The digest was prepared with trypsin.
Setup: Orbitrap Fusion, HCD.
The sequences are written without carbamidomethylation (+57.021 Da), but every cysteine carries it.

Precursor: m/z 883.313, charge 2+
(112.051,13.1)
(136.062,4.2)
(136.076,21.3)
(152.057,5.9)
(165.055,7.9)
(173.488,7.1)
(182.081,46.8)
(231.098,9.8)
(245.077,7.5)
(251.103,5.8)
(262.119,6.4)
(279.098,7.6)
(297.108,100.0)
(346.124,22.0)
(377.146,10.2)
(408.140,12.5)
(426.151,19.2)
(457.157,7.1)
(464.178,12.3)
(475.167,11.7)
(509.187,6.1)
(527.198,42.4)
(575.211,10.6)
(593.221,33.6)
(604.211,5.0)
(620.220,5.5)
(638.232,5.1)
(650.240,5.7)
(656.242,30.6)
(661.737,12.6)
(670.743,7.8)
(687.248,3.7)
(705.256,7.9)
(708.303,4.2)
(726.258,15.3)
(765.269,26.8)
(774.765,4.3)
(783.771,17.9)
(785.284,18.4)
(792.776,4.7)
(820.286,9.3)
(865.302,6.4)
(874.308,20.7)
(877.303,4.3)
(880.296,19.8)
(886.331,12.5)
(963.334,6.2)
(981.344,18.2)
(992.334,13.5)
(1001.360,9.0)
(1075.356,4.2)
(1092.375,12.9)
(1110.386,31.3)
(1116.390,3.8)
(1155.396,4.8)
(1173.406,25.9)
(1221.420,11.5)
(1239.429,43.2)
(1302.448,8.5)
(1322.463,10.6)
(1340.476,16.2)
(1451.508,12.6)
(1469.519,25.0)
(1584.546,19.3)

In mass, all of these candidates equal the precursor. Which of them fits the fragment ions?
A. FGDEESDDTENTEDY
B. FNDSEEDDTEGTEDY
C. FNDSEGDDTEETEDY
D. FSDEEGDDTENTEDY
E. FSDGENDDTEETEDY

Pick C, FNDSEGDDTEETEDY. Matched ions (b and y): 8 for A, 14 for B, 24 for C, 8 for D and 18 for E.

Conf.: very strong, 99%
Ions assigned:
136.076	imm(Y)
182.081	y1
231.098	int(TE)
245.077	int(ED)
262.119	b2
279.098	y2-H2O
297.108	y2
346.124	int(DTE)
377.146	b3
408.140	y3-H2O
426.151	y3
464.178	b4
475.167	int(DTEE)
509.187	y4-H2O
527.198	y4
575.211	b5-H2O
593.221	b5
638.232	y5-H2O
650.240	b6
656.242	y5
765.269	b7
785.284	y6
874.308	precursor-H2O^2+
880.296	b8
886.331	y7
963.334	b9-H2O
981.344	b9
1001.360	y8
1092.375	b10-H2O
1110.386	b10
1116.390	y9
1155.396	y10-H2O
1173.406	y10
1221.420	b11-H2O
1239.429	b11
1302.448	y11
1322.463	b12-H2O
1340.476	b12
1451.508	b13-H2O
1469.519	b13
1584.546	b14